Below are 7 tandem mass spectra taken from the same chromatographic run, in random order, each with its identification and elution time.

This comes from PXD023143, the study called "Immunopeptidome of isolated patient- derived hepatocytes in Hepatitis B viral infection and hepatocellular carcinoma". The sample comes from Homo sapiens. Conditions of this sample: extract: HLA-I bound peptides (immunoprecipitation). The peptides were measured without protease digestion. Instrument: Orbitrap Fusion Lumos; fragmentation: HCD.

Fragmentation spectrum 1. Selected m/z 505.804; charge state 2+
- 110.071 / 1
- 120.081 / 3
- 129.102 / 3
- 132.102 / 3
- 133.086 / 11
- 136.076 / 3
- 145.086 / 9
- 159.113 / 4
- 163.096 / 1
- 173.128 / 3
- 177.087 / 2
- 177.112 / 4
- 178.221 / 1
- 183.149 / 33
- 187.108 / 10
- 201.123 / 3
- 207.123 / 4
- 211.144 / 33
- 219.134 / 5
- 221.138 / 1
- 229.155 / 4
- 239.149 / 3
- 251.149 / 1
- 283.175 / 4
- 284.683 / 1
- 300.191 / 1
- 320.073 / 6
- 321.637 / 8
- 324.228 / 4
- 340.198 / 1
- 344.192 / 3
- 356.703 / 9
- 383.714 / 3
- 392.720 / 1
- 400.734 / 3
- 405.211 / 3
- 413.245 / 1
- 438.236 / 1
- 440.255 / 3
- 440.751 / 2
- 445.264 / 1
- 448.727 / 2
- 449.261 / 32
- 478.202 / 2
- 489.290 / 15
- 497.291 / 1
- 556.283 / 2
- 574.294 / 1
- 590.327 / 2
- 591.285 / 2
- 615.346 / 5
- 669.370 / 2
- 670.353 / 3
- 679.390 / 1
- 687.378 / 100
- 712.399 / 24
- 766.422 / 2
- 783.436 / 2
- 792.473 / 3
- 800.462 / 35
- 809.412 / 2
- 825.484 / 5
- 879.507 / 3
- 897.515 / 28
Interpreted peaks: 132.102 is y1 +I; 219.134 is y2 +S; 590.327 is y5 +RSQ; 687.378 is y6 +P; 344.192 is y6^2; 800.462 is y7 +L; 400.734 is y7^2; 897.515 is y8 +P; 449.261 is y8^2; 211.144 is b2 +LP; 324.228 is b3 +L; 792.473 is b7; 879.507 is b8 +S; 440.255 is b8^2; 201.123 is y2-H2O; 669.370 is y6-H2O; 670.353 is y6-NH3; 783.436 is y7-NH3; 440.751 is y8-NH3^2; 183.149 is a2; 497.291 is precursor-NH3^2; 556.283 is PRSQS internal; 679.390 is PLPRSQ internal
Top hit: LPLPRSQSI
Match probability: 99%
RT (min): 53.0

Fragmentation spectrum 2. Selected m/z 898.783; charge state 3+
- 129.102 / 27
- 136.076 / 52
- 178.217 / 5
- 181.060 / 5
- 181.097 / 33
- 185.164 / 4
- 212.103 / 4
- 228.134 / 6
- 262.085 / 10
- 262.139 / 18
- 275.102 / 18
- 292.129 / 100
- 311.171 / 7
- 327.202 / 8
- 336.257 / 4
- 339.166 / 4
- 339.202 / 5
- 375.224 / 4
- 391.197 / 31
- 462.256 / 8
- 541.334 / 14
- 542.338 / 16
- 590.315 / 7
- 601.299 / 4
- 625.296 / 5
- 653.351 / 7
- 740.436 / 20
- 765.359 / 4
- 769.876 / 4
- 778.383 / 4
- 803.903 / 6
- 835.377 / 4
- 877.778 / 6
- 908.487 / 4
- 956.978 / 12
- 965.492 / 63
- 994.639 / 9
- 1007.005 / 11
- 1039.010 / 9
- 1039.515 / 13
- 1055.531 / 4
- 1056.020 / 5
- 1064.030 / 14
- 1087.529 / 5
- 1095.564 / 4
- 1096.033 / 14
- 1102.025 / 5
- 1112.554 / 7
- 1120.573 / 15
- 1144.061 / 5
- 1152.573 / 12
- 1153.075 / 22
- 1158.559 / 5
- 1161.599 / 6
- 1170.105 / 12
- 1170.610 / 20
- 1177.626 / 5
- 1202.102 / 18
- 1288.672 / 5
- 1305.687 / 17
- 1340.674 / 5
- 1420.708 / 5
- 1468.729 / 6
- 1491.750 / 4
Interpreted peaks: 262.139 is y2 +KD; 375.224 is y3 +L; 462.256 is y4 +S; 590.315 is y5 +Q; 1177.626 is y10; 1305.687 is y11 +Q; 653.351 is y11^2; 1420.708 is y12 +D; 1491.750 is y13 +A; 965.492 is y17^2; 1039.010 is y18^2 +M[Oxidation]; 1096.033 is y19^2 +N; 1152.573 is y20^2 +L; 1202.102 is y21^2 +V; 292.129 is b2 +YQ; 391.197 is b3 +V; 765.359 is b6 +LNM[Oxidation]; 1288.672 is y11-NH3; 956.978 is y17-NH3^2; 1007.005 is y18-CH4SO^2; 1064.030 is y19-CH4SO^2; 1087.529 is y19-NH3^2; 1120.573 is y20-CH4SO^2; 1144.061 is y20-NH3^2; 1170.105 is y21-CH4SO^2; 275.102 is b2-NH3; 601.299 is b5-NH3; 212.103 is PN internal; 228.134 is QV internal; 262.085 is NM[Oxidation] internal; 327.202 is VLN internal; 625.296 is PNLNAD internal; 136.076 is immonium Y; 1039.515 is y18^2 M+1; 1153.075 is y20^2 M+1; 1170.610 is y21-CH4SO^2 M+1
Top hit: YQVLNM[Oxidation]PNLNADQRNGFIQSLKD
Match probability: 99%
RT (min): 65.8

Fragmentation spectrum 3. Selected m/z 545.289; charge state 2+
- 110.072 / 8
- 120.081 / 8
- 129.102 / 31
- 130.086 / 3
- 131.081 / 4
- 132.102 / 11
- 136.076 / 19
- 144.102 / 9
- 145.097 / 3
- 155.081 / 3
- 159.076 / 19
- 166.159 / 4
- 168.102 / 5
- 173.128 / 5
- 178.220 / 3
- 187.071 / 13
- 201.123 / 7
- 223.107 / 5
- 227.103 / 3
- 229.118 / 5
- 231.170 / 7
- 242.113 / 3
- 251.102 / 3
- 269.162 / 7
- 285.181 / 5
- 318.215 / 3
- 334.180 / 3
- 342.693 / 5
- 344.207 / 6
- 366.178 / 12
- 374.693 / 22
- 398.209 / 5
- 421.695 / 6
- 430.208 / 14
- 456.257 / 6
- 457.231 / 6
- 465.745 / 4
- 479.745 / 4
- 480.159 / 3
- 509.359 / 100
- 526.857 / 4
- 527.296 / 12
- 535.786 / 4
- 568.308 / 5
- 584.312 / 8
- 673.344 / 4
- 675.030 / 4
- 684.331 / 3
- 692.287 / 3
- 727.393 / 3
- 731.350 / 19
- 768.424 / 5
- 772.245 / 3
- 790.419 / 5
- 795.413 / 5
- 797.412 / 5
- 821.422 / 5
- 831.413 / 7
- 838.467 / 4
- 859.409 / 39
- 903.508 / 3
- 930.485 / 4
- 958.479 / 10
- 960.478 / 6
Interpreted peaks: 132.102 is y1 +L; 231.170 is y2 +V; 790.419 is y6; 903.508 is y7 +L; 187.071 is b2 +DA; 456.257 is b4 +LR; 584.312 is b5 +Q; 731.350 is b6 +M[Oxidation]; 366.178 is b6^2; 859.409 is b7 +Q; 430.208 is b7^2; 958.479 is b8 +V; 479.745 is b8^2; 795.413 is b7-CH4SO; 421.695 is b7-NH3^2; 159.076 is a2; 831.413 is a7; 930.485 is a8
Top hit: DALRQM[Oxidation]QVL
Match probability: 99%
RT (min): 48.2

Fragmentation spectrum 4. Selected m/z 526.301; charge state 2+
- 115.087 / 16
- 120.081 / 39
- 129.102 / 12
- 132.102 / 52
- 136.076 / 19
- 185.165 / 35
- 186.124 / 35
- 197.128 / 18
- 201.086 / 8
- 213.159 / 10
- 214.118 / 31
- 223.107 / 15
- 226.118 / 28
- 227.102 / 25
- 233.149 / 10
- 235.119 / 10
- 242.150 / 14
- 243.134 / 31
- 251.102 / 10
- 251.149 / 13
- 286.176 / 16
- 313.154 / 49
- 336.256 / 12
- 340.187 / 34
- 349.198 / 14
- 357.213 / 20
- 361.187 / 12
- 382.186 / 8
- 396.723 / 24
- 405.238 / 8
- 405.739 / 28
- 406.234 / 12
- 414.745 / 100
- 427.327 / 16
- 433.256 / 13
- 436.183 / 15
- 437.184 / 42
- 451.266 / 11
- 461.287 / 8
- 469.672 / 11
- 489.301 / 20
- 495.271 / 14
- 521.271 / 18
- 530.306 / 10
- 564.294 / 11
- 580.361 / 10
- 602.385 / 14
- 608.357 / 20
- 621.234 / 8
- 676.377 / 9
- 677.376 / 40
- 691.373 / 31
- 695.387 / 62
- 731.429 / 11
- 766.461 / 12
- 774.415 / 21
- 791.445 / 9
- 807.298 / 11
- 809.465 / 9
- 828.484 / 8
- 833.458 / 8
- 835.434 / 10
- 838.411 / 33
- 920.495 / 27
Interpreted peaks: 132.102 is y1 +I; 357.213 is y3 +PQ; 382.186 is b3 +FPH; 495.271 is b4 +L; 608.357 is b5 +L; 695.387 is b6 +S; 396.723 is b7^2 +P; 920.495 is b8 +Q; 242.150 is y2-H2O; 243.134 is y2-NH3; 340.187 is y3-NH3; 677.376 is b6-H2O; 580.361 is a5; 451.266 is HLLS internal; 461.287 is PHLL internal; 120.081 is immonium F
Top hit: FPHLLSPQI
Match probability: 98%
RT (min): 74.2

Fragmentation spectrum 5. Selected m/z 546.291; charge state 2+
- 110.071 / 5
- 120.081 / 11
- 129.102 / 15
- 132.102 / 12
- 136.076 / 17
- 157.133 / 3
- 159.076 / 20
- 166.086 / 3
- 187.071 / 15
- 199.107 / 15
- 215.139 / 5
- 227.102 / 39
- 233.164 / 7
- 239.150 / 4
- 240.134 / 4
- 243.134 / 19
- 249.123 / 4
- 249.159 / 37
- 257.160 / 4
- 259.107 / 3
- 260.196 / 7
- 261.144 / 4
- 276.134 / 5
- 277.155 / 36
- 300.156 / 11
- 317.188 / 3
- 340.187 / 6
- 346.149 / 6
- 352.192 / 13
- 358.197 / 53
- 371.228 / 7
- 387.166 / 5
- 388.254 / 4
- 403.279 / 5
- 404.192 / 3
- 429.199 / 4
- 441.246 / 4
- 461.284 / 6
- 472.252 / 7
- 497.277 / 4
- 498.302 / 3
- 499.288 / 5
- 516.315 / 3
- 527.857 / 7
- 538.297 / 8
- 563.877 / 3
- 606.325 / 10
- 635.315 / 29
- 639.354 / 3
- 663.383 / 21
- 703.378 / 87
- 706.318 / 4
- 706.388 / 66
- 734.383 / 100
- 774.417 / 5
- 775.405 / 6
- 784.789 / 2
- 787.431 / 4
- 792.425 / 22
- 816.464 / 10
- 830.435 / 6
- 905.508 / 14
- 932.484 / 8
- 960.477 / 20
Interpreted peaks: 132.102 is y1 +L; 260.196 is y2 +K; 388.254 is y3 +Q; 516.315 is y4 +Q; 663.383 is y5 +F; 792.425 is y6 +E; 905.508 is y7 +L; 187.071 is b2 +DA; 300.156 is b3 +L; 429.199 is b4 +E; 960.477 is b8; 371.228 is y3-NH3; 498.302 is y4-H2O; 499.288 is y4-NH3; 774.417 is y6-H2O; 775.405 is y6-NH3; 159.076 is a2; 932.484 is a8; 404.192 is FQQ internal; 120.081 is immonium F
Top hit: DALEFQQKL
Match probability: 99%
RT (min): 60.9

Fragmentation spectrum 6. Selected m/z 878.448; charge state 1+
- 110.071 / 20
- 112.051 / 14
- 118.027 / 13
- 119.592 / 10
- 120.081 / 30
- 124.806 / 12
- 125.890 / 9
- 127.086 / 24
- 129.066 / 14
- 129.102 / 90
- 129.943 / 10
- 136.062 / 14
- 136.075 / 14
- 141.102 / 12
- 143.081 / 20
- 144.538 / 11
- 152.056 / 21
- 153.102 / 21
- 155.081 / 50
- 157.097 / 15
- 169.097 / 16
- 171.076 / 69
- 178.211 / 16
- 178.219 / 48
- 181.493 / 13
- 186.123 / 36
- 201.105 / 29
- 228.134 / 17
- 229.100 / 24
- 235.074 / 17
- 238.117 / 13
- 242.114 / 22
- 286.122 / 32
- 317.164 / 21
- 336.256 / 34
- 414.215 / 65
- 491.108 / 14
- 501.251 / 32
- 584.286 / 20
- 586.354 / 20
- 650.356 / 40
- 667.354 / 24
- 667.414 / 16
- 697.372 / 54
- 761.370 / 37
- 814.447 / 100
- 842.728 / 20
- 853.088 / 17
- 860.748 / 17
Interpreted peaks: 650.356 is y6; 229.100 is b2 +PM; 286.122 is b3 +G; 414.215 is b4 +K; 501.251 is b5 +S; 761.370 is b7 +M[Oxidation]L; 586.354 is y6-CH4SO; 584.286 is b6-CH4SO; 697.372 is b7-CH4SO; 201.105 is a2; 814.447 is precursor-CH4SO
Top hit: PMGKSM[Oxidation]LV
Match probability: 99%
RT (min): 50.5

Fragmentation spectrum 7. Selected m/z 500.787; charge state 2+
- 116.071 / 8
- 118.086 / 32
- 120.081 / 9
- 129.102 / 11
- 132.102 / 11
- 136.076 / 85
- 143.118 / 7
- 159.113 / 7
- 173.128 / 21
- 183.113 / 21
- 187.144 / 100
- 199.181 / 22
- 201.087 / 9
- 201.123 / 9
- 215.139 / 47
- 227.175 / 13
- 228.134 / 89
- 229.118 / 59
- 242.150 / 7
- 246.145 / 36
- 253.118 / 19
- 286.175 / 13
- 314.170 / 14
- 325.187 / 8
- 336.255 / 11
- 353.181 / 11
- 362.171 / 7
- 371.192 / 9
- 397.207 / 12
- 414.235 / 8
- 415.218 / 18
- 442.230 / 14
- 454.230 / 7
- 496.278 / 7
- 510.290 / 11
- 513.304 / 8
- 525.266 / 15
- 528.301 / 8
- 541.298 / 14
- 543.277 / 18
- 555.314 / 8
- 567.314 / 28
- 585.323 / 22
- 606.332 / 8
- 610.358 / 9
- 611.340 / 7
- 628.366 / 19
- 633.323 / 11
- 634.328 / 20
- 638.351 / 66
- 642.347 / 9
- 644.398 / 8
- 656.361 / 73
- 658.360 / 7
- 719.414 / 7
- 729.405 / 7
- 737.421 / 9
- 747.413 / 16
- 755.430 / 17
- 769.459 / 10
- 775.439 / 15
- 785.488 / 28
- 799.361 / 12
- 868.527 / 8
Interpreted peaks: 118.086 is y1 +V; 246.145 is y2 +Q; 215.139 is b2 +TL; 286.175 is b3 +A; 415.218 is b4 +E; 528.301 is b5 +L; 585.323 is b6 +G; 656.361 is b7 +A; 755.430 is b8 +V; 228.134 is y2-H2O; 229.118 is y2-NH3; 397.207 is b4-H2O; 510.290 is b5-H2O; 567.314 is b6-H2O; 638.351 is b7-H2O; 737.421 is b8-H2O; 187.144 is a2; 628.366 is a7; 201.087 is AE internal; 242.150 is LGA internal; 314.170 is LAE internal; 371.192 is AELG internal
Top hit: TLAELGAVQV
Match probability: 99%
RT (min): 73.1